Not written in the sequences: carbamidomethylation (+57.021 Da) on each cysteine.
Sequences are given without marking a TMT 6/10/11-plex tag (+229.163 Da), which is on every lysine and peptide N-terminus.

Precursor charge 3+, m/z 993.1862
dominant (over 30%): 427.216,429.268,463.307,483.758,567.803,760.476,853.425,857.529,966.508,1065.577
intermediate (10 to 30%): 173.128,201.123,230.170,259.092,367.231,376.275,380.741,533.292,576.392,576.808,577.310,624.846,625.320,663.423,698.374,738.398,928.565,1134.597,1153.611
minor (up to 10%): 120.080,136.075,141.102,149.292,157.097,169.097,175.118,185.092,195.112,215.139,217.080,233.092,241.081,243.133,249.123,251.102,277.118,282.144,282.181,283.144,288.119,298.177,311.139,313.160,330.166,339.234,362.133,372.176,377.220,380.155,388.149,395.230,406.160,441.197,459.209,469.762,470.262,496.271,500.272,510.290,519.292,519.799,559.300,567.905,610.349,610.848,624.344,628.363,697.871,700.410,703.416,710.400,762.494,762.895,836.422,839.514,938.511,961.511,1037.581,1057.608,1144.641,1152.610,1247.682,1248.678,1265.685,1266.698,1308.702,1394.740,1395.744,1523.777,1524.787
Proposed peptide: HEEIDLVSLEEFYSEAPPSISK
Conf.: confident
Calculated monoisotopic mass: 2976.5374 Da
Precursor error: -0.2 ppm
Share of listed intensity explained: 92%
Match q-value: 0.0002
Organism: Mus musculus
Neutral mass: 2976.537 Da
Order taken from the database: F12-Y13
Peaks accounted for: 120.080 imm F, 136.075 imm Y, 141.102 internal AP-CO, 157.097 internal PS-CO, 169.097 internal AP, 173.128 internal SL-CO, 185.092 internal PS, 195.112 internal PP, 201.123 internal SL, 215.139 internal EI-CO, 217.080 internal SE, 230.170 intact tag, 233.092 internal YS-H2O, 241.081 internal EE-H2O, 243.133 internal EI, 249.123 internal EF-CO, 251.102 internal YS, 259.092 internal EE, 277.118 internal EF, 282.144 internal PPS, 283.144 internal FY-CO, 288.119 internal SEA, 298.177 internal PSI, 311.139 internal FY, 313.160 b3++, 330.166 internal SLE, 339.234 a1, 367.231 b1, 372.176 internal EEI, 376.275 y1, 380.741 y5++, 388.149 internal EEF-H2O, 395.230 internal PPSI, 406.160 internal EEF, 427.216 b5++, 429.268 y6++, 459.209 internal SLEE, 463.307 y2, 483.758 b6++, 496.271 b2, 533.292 b7++, 567.803 b8-H2O++, 576.392 y3, 576.808 b8++, 577.310 b8++ isotope, 624.344 b9-H2O++, 624.846 b9-H2O++ isotope, 625.320 b3, 663.423 y4, 697.871 b10++, 698.374 b10++ isotope, 710.400 a4, 738.398 b4, 760.476 y5, 839.514 y6-H2O, 853.425 b5, 857.529 y6, 928.565 y7, 938.511 a6, 966.508 b6, 1037.581 a7, 1057.608 y8, 1065.577 b7, 1134.597 b8-H2O, 1144.641 y9, 1152.610 b8, 1153.611 b8 isotope, 1247.682 b9-H2O, 1248.678 b9-H2O isotope, 1265.685 b9, 1394.740 b10, 1395.744 b10 isotope, 1523.777 b11, 1524.787 b11 isotope

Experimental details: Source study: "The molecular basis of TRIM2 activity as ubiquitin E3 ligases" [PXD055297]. Species listed for the study: Homo sapiens and Mus musculus. Conditions of this sample: method: TMT isobaric labelling, high pH reversed-phase fractionation, nanoLC-MS/MS DDA; fraction: fraction 10. The digestion used trypsin. Ions fragmented via HCD.